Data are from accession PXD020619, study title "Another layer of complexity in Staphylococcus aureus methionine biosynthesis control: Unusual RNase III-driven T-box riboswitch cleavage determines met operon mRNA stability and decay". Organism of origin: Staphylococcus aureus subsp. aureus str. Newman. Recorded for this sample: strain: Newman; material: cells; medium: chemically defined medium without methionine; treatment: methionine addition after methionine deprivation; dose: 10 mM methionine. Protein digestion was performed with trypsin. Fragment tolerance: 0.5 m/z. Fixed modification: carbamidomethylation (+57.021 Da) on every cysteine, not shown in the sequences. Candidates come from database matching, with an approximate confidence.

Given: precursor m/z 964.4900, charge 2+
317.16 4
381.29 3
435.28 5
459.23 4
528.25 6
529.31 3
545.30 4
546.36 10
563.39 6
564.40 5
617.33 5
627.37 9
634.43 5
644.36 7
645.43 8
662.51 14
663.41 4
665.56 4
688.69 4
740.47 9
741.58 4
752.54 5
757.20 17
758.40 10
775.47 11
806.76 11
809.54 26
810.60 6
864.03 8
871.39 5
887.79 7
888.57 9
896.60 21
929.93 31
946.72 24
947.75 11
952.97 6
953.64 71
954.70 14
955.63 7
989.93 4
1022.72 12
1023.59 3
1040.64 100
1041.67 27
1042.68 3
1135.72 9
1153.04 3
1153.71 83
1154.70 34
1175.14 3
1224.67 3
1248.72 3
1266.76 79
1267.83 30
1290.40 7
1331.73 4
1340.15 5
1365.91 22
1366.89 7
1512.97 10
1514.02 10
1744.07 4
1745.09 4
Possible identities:
1) SNDVFVIISGSGSTEHLR[Label:13C(6)15N(4)] [confident]
Calculated monoisotopic mass: 1926.9675 Da
Precursor error: -1.1 ppm
Intensity explained: 79%
Cleavages seen: 14 of 17
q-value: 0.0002
Organism: Staphylococcus aureus
Assigned peaks:
mz,ion
317.16,b3+
435.28,y3+
545.30,b5-H2O+
546.36,b5-NH3+
563.39,b5+
564.40,y4+
634.43,a6+
644.36,b6-H2O+
645.43,b6-NH3+
662.51,b6+
663.41,b6+ M+1
665.56,y5+
752.54,y6+
757.20,y14++
775.47,b7+
806.76,y15++
809.54,y7+
810.60,y7+ M+1
888.57,b8+
896.60,y8+
953.64,y9+
954.70,y9+ M+1
1022.72,y10-H2O+
1040.64,y10+
1041.67,y10+ M+1
1135.72,y11-H2O+
1153.71,y11+
1154.70,y11+ M+1
1248.72,y12-H2O+
1266.76,y12+
1267.83,y12+ M+1
1365.91,y13+
1366.89,y13+ M+1
1512.97,y14+
1514.02,y14+ M+1
1744.07,b17+
1745.09,b17+ M+1